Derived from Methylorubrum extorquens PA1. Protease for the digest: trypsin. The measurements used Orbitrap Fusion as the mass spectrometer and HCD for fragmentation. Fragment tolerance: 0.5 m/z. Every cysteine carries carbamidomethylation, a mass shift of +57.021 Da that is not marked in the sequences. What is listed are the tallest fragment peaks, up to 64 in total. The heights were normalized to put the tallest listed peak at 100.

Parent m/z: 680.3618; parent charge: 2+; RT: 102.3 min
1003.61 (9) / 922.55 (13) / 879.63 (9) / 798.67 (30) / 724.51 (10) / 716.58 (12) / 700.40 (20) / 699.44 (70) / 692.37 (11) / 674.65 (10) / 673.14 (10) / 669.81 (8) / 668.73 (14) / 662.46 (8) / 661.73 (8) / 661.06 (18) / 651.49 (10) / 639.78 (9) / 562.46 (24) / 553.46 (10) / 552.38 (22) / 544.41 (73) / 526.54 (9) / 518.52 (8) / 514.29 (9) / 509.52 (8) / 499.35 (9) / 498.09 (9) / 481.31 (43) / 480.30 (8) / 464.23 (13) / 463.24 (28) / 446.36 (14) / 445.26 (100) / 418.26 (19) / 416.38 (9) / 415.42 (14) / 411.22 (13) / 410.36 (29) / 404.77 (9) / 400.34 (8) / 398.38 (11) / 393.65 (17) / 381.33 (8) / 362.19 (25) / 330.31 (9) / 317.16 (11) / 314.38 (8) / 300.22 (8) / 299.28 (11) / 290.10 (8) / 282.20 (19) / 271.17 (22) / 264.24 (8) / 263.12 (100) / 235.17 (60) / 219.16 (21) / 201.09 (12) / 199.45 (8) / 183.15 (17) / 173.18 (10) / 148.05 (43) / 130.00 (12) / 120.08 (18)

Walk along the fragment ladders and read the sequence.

Precursor (2+) at m/z 680.3618: neutral mass 1358.709 Da.

y ladder as read from the C-terminus, with water plus a proton (19.018) as the base:
y1 148.05: +129.03 = E
y2 219.16: +71.11 = A
y3 290.10: +70.94 = A
y4 418.26: +128.16 = K/Q
y? 699.44: +281.18 = an unread stretch
y? 798.67: +99.23 = V
End of the y ladder to MH+: 561.05 = an unread stretch

b ladder from the N-terminus, baseline proton = 1.007:
b2 263.12: +262.11 = a gap that fits D + F, or D + M(+15.99), or M + M, or V + Y (order open)
b3 362.19: +99.07 = V
b4 463.24: +101.05 = T
b5 562.46: +99.22 = V

Together the steps give (262.11 Da)VTVV(281.18 Da)(K/Q)AAE, with each open stretch written as its mass.

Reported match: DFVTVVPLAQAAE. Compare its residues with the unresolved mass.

262.11: DF, 262.095 by calculation
281.18: PLA, 281.174 by calculation
The whole peptide comes to 1358.708 Da, against 1358.709 measured.

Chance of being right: 0.99
Annotation: 148.05 -> y1, 219.16 -> y2, 290.10 -> y3, 418.26 -> y4, 699.44 -> y7, 798.67 -> y8, 263.12 -> b2, 362.19 -> b3, 463.24 -> b4, 562.46 -> b5, 201.09 -> y2-H2O, 400.34 -> y4-H2O, 445.26 -> b4-H2O, 544.41 -> b5-H2O, 235.17 -> a2, 120.08 -> imm. F, 446.36 -> b4-H2O M+1, 700.40 -> y7 M+1